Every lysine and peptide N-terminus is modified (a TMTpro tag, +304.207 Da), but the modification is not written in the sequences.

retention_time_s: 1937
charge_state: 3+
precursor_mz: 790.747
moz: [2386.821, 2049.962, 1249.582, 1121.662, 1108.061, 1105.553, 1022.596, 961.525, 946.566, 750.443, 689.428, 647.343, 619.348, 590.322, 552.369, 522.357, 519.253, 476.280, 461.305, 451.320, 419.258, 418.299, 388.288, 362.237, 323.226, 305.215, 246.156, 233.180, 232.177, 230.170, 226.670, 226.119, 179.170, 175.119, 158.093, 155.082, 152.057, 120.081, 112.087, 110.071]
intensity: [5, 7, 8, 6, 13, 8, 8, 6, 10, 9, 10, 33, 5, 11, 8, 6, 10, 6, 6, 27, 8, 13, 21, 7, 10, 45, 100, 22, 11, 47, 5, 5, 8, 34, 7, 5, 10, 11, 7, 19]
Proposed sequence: GGGGGGPGEGFDVAKTGDAR 99%
Modified residues: only the fixed ones; Calculated monoisotopic mass: 2369.2221 Da; Share of listed intensity explained: 52%; Cleavages seen: 10 of 19; Source protein: Developmentally-regulated GTP-binding protein 1 (DRG1, Q9Y295); Position in protein: 47-66; Taxon: Homo sapiens; Stretches of unproven order: P7-D12, A14-K15, T16-D18
Annotated peaks: {"immonium R-NH3": 112.087, "immonium F": 120.081, "int GP": 155.082, "y(1)-NH3": 158.093, "y(1)": 175.119, "y(2)": 246.156, "intact tag": 305.215, "b(1)": 362.237, "b(2)": 419.258, "b(3)": 476.280, "y(5)": 519.253, "b(5)": 590.322, "a(6)": 619.348, "b(6)": 647.343, "y(7)": 1022.596, "y(8)": 1121.662, "b(12)": 1249.582}

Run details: The sample analysed here came from Homo sapiens. Sample details: strain: LNCaP; material: nuclear lysate. The peptides result from digestion with trypsin. Instrument = Orbitrap Exploris 480; fragmentation = HCD.